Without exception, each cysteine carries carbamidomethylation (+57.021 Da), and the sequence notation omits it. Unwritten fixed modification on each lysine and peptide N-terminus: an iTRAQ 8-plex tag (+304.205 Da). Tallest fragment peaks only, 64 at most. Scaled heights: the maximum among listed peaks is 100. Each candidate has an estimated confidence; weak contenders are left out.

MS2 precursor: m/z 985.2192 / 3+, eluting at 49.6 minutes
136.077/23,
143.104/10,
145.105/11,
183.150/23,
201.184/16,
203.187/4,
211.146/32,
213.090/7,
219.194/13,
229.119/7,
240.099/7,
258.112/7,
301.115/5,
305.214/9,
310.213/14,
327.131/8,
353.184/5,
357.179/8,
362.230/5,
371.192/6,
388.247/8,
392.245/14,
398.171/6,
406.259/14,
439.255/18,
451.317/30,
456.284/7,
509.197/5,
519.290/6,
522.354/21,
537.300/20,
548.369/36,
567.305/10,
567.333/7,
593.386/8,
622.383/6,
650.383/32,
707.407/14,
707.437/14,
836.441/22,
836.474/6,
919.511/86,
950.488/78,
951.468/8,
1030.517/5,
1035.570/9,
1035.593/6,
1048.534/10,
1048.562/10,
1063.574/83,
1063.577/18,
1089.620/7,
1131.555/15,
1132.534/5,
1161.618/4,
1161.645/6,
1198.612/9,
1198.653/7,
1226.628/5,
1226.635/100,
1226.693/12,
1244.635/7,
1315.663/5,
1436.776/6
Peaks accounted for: Imm-Y = 136.08, internal VE = 229.12, internal GEN = 301.12, tag ion = 305.21, internal PLV = 310.21, internal PDN = 327.13, internal ENL = 357.18, internal EQL = 371.19, b1 = 406.26, internal PLVE = 439.26, y1 = 451.32, b2-H2O = 519.29, y2 = 522.35, b2 = 537.30, y3 = 593.39, a3 = 622.38, b3 = 650.38, b4 = 707.41, y4 = 707.44, b5 = 836.44, y6 = 919.51, b6 = 950.49, y7 = 1048.56, b7 = 1063.58, y8 = 1161.65, b8 = 1226.64, b10 = 1436.78
Sequences that fit:
#1 TMLGENLYPLVEQLEPDNAAK (0.99)
Matched intensity: 57%
Backbone bonds with an ion: 16 of 20
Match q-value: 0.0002
Protein match: Polyadenylate-binding protein (Ahy_B10g103251, A0A444X3D0)
Organism: Arachis hypogaea
Order not fixed by the main ion series: P9-L10, V11-Q13, P16-D17

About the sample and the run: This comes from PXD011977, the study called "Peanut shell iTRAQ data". Species: Arachis hypogaea. Proteolysis: trypsin. Recorded on TripleTOF 5600.